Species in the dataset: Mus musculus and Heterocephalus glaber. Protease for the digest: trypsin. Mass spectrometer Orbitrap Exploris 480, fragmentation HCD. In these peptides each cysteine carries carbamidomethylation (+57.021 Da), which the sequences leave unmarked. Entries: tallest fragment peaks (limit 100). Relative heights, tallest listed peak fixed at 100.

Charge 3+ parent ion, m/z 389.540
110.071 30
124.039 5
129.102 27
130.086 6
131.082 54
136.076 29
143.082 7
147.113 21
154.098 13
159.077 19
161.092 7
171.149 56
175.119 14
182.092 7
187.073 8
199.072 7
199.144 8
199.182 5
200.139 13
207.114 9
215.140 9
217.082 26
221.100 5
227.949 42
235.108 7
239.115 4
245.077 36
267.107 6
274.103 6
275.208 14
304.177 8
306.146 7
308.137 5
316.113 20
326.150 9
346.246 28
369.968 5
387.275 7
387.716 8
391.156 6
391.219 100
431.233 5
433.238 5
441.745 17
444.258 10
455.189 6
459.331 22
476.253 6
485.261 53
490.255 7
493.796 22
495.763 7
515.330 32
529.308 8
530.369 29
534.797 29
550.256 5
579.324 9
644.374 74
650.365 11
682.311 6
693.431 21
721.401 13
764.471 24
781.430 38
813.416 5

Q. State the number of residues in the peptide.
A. The peptide has 11 residues.

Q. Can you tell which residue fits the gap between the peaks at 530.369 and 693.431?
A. For a gap of 163.062, the match is tyrosine (Y), with residue mass 163.063.

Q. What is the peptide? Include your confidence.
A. SADEAYAIAKK (confidence 99%)

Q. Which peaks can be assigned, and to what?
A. 129.10: y1-18, 130.09: y1-17, 131.08: a2, 136.08: Y immonium, 147.11: y1, 159.08: b2, 274.10: b3, 275.21: y2, 306.15: int AYA, 316.11: int ADE, 346.25: y3, 459.33: y4, 495.76: y9-18^2+, 530.37: y5, 693.43: y6, 764.47: y7

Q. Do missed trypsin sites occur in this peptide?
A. 1, C-terminal to K10.